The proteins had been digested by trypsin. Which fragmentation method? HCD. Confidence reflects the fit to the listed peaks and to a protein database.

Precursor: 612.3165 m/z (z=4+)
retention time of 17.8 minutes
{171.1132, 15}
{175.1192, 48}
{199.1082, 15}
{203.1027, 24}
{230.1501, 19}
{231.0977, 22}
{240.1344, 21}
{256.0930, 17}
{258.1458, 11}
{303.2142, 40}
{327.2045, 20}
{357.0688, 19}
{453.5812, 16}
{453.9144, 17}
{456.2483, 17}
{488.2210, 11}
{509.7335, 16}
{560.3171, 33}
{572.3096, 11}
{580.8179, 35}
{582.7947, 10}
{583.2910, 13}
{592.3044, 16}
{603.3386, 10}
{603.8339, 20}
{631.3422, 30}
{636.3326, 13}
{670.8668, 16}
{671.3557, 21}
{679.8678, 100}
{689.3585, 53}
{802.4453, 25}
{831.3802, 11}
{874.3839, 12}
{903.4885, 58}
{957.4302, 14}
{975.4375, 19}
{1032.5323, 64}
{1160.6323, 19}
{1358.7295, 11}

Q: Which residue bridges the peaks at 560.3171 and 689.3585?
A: The spacing of 129.0414 matches glutamate (E), whose residue mass is 129.0426.

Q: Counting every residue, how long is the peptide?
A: It has 20 residues.

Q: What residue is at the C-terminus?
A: R, that is, arginine.

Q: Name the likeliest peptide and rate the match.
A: {"(carb)-TETQEKNTLPTKETIEQEKR": "very strong"}

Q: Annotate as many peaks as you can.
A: int(PT-CO) = 171.1132, y1 = 175.1192, int(PT) = 199.1082, int(ET-CO) = 203.1027, int(TK) = 230.1501, int(ET) = 231.0977, int(EK-H2O) = 240.1344, b2-H2O = 256.0930, int(EK) = 258.1458, y2 = 303.2142, int(PTK) = 327.2045, y11+++ = 453.5812, y11+++ isotope = 453.9144, int(PTKE) = 456.2483, b8++ = 488.2210, y4 = 560.3171, y9-NH3++ = 572.3096, y9++ = 580.8179, y10++ = 631.3422, y11-H2O++ = 670.8668, y11++ = 679.8678, y5 = 689.3585, y6 = 802.4453, b7 = 874.3839, y7 = 903.4885, b8-H2O = 957.4302, b8 = 975.4375, y8 = 1032.5323, y9 = 1160.6323, y11 = 1358.7295

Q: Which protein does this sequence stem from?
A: Thymosin beta-10 (TMSB10, P63313), residues 21 to 40.

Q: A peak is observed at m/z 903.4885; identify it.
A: The ion y7 accounts for m/z 903.4885: the last 7 residues (TIEQEKR), charge 1+.